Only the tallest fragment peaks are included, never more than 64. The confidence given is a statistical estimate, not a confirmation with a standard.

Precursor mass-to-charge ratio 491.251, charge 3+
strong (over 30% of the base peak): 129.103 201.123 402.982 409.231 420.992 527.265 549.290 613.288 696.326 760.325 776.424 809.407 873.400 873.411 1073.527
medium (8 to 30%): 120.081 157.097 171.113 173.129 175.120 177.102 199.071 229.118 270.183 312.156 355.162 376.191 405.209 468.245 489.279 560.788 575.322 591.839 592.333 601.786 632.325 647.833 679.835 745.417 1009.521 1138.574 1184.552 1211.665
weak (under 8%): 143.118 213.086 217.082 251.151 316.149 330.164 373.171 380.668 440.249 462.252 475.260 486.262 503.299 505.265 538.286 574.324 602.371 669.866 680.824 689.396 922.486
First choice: LGVESIIM(+15.99)GM(+15.99)PHR (prob. 99%)
Matched intensity: 51%
Cleavages seen: 10 of 12
Explained peaks:
| m/z | ion |
|---|---|
| 143.12 | a2+ |
| 171.11 | b2+ |
| 175.12 | y1+ |
| 270.18 | b3+ |
| 373.17 | int(GVES) |
| 380.67 | y6++ |
| 409.23 | y3+ |
| 468.25 | b5-H2O+ |
| 486.26 | b5+ |
| 549.29 | y5-CH4SO+ |
| 601.79 | y10++ |
| 613.29 | y5+ |
| 647.83 | y12-CH4SO++ |
| 679.84 | y12++ |
| 696.33 | y6-CH4SO+ |
| 760.33 | y6+ |
| 809.41 | y7-CH4SO+ |
| 873.41 | y7+ |
| 1073.53 | y9+ |
| 1138.57 | y10-CH4SO+ |
| 1184.55 | y10-H2O+ |

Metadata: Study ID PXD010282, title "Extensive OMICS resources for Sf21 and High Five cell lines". Species listed for the study: Spodoptera frugiperda and Trichoplusia ni. Sample details: strain: High Five; material: cells; extract: tryptic peptides, high pH reversed-phase prefractionated; method: MaxQuant Andromeda peak list, HCD FTMS. Digestion: trypsin. The software merged each recognised isotope cluster into one peak at charge 1.